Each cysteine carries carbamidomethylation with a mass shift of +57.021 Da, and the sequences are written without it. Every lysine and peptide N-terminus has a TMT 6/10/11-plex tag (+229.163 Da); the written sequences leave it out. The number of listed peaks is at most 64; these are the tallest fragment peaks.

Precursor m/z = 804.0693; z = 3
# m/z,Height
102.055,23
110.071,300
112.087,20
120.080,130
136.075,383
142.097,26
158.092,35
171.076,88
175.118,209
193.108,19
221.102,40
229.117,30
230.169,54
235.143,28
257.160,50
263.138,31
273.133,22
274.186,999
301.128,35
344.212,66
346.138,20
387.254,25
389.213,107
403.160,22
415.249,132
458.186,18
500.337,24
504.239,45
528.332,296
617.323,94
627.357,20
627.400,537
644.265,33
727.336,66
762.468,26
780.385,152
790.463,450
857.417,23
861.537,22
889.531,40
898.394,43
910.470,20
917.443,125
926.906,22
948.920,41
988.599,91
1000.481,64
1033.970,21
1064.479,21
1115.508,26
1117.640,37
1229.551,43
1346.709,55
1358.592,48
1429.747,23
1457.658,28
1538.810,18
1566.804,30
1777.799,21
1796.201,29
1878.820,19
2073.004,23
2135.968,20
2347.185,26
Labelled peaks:
y1	175.118
y2	274.186
y3	389.213
y4	504.239
y5	617.323
y6	780.385
y7	917.443
y8	1064.479
b1	344.212
b2	415.249
b3	528.332
b4	627.400
b5	790.463
b6	889.531
b7	988.599
b8	1117.640
b10	1346.709
y1-NH3	158.092
y2-NH3	257.160
y8-CH4SO	1000.481
y9-CH4SO	1115.508
y10-CH4SO	1229.551
y11-CH4SO	1358.592
y12-CH4SO	1457.658
b11-CH4SO	1429.747
b12-CH4SO	1566.804
b16-CH4SO	2073.004
a2	387.254
a3	500.337
a5	762.468
a6	861.537
internal VE	229.117
internal VY-CO	235.143
internal VY	263.138
internal HY-CO	273.133
internal HY	301.128
internal VEND	458.186
immonium E	102.055
immonium H	110.071
immonium R-NH3	112.087
immonium Y	136.075
cleaved tag	230.169
Peptide: NALVYVVENDM(ox)HYIDDVR 99%
Modified residues: oxidation on M11
Calculated monoisotopic mass: 2409.1838 Da
Precursor mass error: +1.0 ppm
Intensity explained: 86%
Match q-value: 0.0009
Residues whose order the peaks leave open: N9-D10

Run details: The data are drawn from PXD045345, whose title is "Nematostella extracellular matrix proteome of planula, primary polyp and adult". The sample originates from Nematostella vectensis. Sample conditions: material: decellularized mesoglea (extracellular matrix). Digested with trypsin. MS/MS acquired on Q Exactive.